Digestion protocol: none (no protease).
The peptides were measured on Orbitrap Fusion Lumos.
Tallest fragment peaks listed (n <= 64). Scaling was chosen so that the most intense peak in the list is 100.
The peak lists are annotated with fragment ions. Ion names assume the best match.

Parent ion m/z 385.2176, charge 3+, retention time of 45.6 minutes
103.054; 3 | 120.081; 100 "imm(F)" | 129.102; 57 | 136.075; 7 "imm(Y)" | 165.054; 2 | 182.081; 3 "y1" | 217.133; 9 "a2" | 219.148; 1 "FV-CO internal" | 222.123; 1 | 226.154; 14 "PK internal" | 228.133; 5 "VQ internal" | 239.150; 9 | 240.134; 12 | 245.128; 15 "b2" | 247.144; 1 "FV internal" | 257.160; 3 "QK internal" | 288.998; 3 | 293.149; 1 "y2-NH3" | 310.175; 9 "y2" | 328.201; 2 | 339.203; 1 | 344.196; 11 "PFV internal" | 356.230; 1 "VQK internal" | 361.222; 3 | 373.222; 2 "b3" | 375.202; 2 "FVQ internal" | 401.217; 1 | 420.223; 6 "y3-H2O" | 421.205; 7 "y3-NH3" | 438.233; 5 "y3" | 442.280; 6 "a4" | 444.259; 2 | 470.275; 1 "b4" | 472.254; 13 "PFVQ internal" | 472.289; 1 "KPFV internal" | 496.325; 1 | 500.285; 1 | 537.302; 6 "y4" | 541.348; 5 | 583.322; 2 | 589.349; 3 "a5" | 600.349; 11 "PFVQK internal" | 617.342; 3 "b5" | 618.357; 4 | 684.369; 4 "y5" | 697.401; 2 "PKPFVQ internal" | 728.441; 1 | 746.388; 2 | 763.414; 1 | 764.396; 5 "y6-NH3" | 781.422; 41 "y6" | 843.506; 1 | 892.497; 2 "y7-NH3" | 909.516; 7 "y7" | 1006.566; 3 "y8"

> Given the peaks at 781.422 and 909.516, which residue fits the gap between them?
Observed difference: 128.094. Matching residue: lysine (K). Residue mass: 128.095.

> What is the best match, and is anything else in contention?
FPKPFVQKY, 0.99